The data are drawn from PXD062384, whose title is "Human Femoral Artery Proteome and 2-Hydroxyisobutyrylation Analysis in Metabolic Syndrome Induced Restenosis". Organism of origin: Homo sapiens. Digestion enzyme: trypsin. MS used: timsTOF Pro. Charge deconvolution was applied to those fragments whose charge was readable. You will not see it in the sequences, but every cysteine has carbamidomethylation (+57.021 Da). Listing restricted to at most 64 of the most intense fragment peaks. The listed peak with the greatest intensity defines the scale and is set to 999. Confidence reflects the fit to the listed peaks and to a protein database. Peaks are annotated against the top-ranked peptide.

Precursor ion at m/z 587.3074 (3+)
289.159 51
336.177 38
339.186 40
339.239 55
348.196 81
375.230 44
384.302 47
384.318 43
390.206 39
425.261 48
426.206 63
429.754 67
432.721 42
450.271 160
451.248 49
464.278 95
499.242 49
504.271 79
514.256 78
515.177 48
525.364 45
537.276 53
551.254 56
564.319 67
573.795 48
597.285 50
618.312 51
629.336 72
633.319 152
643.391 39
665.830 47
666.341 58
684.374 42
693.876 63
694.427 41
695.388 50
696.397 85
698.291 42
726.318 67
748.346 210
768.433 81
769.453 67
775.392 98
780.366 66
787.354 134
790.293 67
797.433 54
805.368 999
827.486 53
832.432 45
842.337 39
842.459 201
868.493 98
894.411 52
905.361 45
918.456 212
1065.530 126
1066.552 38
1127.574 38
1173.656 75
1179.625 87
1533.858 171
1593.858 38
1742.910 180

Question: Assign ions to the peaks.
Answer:
- 339.239: b3
- 348.196: b6++
- 375.230: y3
- 504.271: y4
- 597.285: y10++
- 633.319: y5
- 695.388: b6
- 748.346: y6
- 775.392: y13++
- 787.354: y7-H2O
- 805.368: y7
- 842.459: b7
- 918.456: y8
- 1065.530: y9
- 1127.574: b10

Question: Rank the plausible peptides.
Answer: {"PIKPMQFLGDEETVR": 0.99}

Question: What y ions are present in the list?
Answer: y3, y4, y5, y6, y7, y8, y9, y10 and y13.

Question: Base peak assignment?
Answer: You are looking at y7 at m/z 805.368, which corresponds to the last 7 residues (GDEETVR), charge 1+.

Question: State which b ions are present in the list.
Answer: b3, b6, b7 and b10.

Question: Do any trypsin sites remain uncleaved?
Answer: The peptide contains none.